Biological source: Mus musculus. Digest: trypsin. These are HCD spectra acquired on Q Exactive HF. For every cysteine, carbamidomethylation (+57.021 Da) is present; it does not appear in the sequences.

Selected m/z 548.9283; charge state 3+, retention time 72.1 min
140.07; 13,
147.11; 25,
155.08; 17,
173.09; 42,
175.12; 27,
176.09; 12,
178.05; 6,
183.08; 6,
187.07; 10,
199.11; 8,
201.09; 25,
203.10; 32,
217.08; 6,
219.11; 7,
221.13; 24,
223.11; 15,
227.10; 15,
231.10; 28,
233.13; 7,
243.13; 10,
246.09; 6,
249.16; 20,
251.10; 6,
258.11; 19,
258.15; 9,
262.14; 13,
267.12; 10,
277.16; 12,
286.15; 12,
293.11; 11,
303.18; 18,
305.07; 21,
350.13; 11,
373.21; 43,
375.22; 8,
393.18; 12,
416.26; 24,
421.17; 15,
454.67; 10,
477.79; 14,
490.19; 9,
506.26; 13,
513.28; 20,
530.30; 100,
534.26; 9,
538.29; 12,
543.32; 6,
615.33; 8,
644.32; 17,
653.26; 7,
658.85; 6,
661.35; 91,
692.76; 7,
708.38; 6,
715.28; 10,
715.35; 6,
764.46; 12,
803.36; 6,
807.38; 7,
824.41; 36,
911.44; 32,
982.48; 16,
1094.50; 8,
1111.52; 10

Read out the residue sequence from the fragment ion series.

Taking the precursor at m/z 548.9283 with its charge of 3+, we get a neutral mass of 1643.763 Da.

y series | from C-terminus | start H2O + H+ (19.018):
y1 175.12: +156.10 = R
y2 303.18: +128.06 = Q
y3 416.26: +113.08 = L/I
y4 530.30: +114.04 = N
y5 661.35: +131.05 = M
y6 824.41: +163.06 = Y
y7 911.44: +87.03 = S
y8 982.48: +71.04 = A
y9 1111.52: +129.04 = E
From the last y ion up to MH+: 533.25 = residues left unassigned

Starting from a proton (1.007), the b series reads from the N-terminus:
b 258.11: +257.10 = a gap that may be A + W, or C(+57.02) + P, or E + Q (this step gives no order)
b 421.17: +163.06 = Y
b 534.26: +113.09 = L/I

Partial sequence: [257.10]YLEASYMNLQR. Each L may be isoleucine.

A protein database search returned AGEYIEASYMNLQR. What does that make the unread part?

Gap 257.10 -> AGE (257.101)
The whole peptide comes to 1643.761 Da, against 1643.763 measured.

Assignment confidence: high
Fragment matches:
y4: 530.30
y5: 661.35
int. EA-CO: 173.09
y6: 824.41
y7: 911.44
y1: 175.12
int. EA: 201.09
y3: 416.26
int. YI-CO: 249.16
y4-NH3: 513.28
b3: 258.11
y2: 303.18
y5-NH3: 644.32
y8: 982.48
b4: 421.17
int. SY-CO: 223.11
a5: 506.26
a4: 393.18
int. YI: 277.16
y2-NH3: 286.15
int. EY: 293.11
int. GEY: 350.13
int. IE: 243.13
int. GE: 187.07
y9: 1111.52
b5: 534.26
y9-NH3: 1094.50
y6-NH3: 807.38
int. SY: 251.10
b8-H2O: 803.36
int. MN: 246.09
int. EA-H2O: 183.08